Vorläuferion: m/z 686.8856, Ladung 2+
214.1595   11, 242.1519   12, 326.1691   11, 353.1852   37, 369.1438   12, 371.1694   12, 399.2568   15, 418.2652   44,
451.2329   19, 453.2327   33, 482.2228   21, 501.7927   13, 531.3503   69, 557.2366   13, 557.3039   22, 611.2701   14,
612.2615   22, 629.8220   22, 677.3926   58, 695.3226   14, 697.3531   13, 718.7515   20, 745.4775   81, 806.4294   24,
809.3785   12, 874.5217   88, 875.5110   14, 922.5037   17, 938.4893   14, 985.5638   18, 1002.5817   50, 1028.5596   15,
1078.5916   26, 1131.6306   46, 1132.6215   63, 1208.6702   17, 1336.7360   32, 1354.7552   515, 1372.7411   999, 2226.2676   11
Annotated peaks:
418.27  y4
531.35  y5 +L
745.48  y6 +K[+86.0368]
874.52  y7 +E
1002.58  y8 +Q
501.79  y8++
1131.63  y9 +E
242.15  b2 +QI
557.30  b9++
985.56  y8-NH3
353.19  b3-H2O
482.22  b4-NH3
611.27  b5-NH3
938.49  b7-NH3
1208.67  b10-H2O
399.26  internal-K[+86.0368]LA
Interpretation: QIEQEK[+86.0368]LASLK - 90%
Chemical formula: C60H105N15O21 | Error: -3.1 ppm | Matched intensity: 22% | Bond coverage: 7 of 10 | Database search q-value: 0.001 | Organism: Mus musculus | Measured neutral mass: 1371.757 Da | Residues the ladder does not order: Q1-I2, A8-S9, L10-K11

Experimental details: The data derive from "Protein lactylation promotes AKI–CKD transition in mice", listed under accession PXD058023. Sample source (organism): Mus musculus. Experimental condition: material: kidney. Digestion protease: trypsin. Spectra from timsTOF Pro. Fragment peaks have been charge-reduced to 1+ wherever their charge could be determined.